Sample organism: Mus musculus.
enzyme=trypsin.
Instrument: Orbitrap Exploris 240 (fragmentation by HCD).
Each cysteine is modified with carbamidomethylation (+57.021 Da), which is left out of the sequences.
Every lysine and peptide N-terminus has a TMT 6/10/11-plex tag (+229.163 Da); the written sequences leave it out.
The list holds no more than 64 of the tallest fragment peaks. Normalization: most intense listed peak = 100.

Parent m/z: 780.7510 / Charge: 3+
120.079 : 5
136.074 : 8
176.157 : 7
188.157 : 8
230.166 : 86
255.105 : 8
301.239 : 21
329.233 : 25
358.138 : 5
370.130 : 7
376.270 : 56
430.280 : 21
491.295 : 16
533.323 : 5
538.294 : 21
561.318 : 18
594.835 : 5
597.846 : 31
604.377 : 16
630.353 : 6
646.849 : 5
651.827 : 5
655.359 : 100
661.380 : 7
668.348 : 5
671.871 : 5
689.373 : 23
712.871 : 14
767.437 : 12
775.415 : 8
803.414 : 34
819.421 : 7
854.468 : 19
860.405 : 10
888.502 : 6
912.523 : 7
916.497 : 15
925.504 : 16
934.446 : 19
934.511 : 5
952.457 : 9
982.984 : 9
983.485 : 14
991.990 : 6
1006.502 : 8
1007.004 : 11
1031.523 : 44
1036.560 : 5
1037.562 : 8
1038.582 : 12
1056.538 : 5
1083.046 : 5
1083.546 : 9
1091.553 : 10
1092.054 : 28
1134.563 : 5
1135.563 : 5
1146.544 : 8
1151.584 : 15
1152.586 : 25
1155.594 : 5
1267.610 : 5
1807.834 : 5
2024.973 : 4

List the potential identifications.
1. VTMQNLN[+0.9840]DRLASYLDK, confident

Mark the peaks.
y1 = 376.270; y2 = 491.295; y3 = 604.377; y4 = 767.437; y5 = 854.468; y6 = 925.504; y7 = 1038.582; y8++ = 597.846; y9++ = 655.359; y10++ = 712.871; y15++ = 1006.502; b1 = 329.233; b2 = 430.280; b3 = 561.318; b4 = 689.373; b5 = 803.414; b6 = 916.497; b7 = 1031.523; b8 = 1146.544; b9++ = 651.827; b15++ = 982.984; y9-NH3++ = 646.849; a1 = 301.239; a3 = 533.323; a4 = 661.380; a5 = 775.415; a6 = 888.502; imm(Y) = 136.074; tag ion = 230.166; b15++ iso1 = 983.485; y15++ iso1 = 1007.004